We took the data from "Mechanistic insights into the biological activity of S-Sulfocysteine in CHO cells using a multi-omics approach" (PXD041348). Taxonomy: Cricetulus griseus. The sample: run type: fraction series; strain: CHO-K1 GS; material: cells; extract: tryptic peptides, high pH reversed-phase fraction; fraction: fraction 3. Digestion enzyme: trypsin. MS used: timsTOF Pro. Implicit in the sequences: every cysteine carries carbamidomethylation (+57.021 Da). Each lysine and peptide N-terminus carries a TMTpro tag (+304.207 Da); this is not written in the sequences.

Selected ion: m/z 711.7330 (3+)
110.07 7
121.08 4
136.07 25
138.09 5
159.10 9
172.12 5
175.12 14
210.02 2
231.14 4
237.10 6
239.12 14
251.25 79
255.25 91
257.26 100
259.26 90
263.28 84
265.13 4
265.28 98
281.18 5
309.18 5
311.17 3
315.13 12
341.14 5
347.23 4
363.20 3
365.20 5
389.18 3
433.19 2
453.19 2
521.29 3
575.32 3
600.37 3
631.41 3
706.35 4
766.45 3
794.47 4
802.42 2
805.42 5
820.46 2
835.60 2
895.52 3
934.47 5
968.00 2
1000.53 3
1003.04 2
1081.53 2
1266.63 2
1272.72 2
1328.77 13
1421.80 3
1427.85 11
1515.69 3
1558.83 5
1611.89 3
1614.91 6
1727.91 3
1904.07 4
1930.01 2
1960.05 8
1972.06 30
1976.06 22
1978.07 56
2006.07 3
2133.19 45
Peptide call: TDKVFEVMLATDR
Confidence: fairly confident
Mods: only the fixed ones | Molecular formula: C82[13C]14H159N19[15N]4O28S | Monoisotopic mass: 2132.1797 Da | Explained intensity: 11% | Bonds covered: 8 of 12 | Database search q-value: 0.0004
Peaks accounted for: 175.12 = y1 | 575.32 = y5 | 706.35 = y6 | 805.42 = y7 | 934.47 = y8 | 1081.53 = y9 | 1727.91 = y12 | 521.29 = b2 | 600.37 = b5^2+ | 1328.77 = b6 | 1427.85 = b7 | 2133.19 = parent